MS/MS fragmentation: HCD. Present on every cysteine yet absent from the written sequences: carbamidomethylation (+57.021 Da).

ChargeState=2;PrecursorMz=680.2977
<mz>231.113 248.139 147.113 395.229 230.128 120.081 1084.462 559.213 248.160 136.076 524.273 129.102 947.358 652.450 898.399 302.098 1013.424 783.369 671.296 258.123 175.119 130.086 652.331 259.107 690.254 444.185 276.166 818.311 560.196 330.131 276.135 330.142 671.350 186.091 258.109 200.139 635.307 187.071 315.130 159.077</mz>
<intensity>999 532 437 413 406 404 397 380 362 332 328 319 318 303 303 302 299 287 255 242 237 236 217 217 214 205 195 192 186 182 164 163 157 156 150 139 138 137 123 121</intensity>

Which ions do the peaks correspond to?
* 147.113 = y1 +K
* 248.160 = y2 +T
* 395.229 = y3 +F
* 524.273 = y4 +E
* 652.331 = y5 +Q
* 783.369 = y6 +M
* 898.399 = y7 +D
* 1013.424 = y8 +D
* 1084.462 = y9 +A
* 276.135 = b2 +QF
* 129.102 = y1-H2O
* 130.086 = y1-NH3
* 635.307 = y5-NH3
* 258.123 = b2-H2O
* 259.107 = b2-NH3
* 330.142 = b3-NH3
* 444.185 = b4-H2O
* 559.213 = b5-H2O
* 560.196 = b5-NH3
* 690.254 = b6-H2O
* 818.311 = b7-H2O
* 947.358 = b8-H2O
* 248.139 = a2
* 671.296 = precursor-H2O 2+
* 159.077 = internal AD-CO
* 187.071 = internal AD
* 258.109 = internal QE
* 302.098 = internal ADD
* 120.081 = imm(F)

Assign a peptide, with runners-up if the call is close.
QFADDMQEFTK (prob. 0.99)

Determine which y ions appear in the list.
y1, y2, y3, y4, y5, y6, y7, y8 and y9.

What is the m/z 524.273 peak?
The peak at m/z 524.273 comes from y4, that is, the last 4 residues (EFTK), charge 1+.

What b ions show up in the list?
b2.